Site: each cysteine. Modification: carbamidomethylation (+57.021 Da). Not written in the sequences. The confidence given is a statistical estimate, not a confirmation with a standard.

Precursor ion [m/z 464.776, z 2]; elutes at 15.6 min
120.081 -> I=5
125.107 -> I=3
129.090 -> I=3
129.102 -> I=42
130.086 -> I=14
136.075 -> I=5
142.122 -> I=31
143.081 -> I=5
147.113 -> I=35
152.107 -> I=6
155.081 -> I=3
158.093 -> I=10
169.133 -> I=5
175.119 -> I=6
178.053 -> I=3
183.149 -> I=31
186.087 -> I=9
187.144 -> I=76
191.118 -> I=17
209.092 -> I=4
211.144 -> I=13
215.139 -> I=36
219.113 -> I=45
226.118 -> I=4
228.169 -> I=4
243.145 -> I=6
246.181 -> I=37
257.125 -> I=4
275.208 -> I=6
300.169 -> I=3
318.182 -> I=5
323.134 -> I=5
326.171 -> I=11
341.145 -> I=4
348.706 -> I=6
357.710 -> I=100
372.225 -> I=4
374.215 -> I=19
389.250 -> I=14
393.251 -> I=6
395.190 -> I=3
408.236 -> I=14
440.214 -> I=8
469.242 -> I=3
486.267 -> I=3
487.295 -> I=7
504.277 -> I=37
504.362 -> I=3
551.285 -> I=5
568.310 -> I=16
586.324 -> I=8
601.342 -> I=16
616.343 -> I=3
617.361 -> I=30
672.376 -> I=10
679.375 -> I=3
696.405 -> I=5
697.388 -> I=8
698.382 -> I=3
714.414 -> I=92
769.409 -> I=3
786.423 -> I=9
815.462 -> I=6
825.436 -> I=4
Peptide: ITPIDNKK [secure, 99%]
Mods: none | Molecular formula: C41H73N11O13 | Calculated mass: 927.5389 Da | Cleavages seen: 7 of 7 | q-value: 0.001 | Protein: Biotin carboxylase (lpg1829, Q5ZUG9) | Residues: 529-536 | Species: Legionella pneumophila | Measured neutral mass: 927.537 Da | Termini: one end was not made by the enzyme | Order not shown by the fragments: none
Peak assignments: y1 = 147.113; y2 = 275.208; y3 = 389.250; y4 = 504.277; y5 = 617.361; y6 = 714.414; y6^2+ = 357.710; y7 = 815.462; y7^2+ = 408.236; b2 = 215.139; y1-H2O = 129.102; y1-NH3 = 130.086; y3-NH3 = 372.225; y4-H2O = 486.267; y6-H2O = 696.405; y6-NH3 = 697.388; y6-H2O^2+ = 348.706; a2 = 187.144; internal PI-CO = 183.149; internal PI = 211.144; internal NK = 243.145; internal PID = 326.171; internal PIDN = 440.214; internal PIDNK = 568.310

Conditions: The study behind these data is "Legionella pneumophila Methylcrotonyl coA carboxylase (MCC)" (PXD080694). Species in the dataset: Legionella pneumophila subsp. pneumophila and Legionella pneumophila subsp. pneumophila str. Philadelphia 1. Conditions of this sample: strain: Philadelphia 1 (ATCC 33152); extract: StrepXT affinity purification, SDS-PAGE gel band. Peptides were produced with trypsin as the protease. MS used: Orbitrap Exploris 240.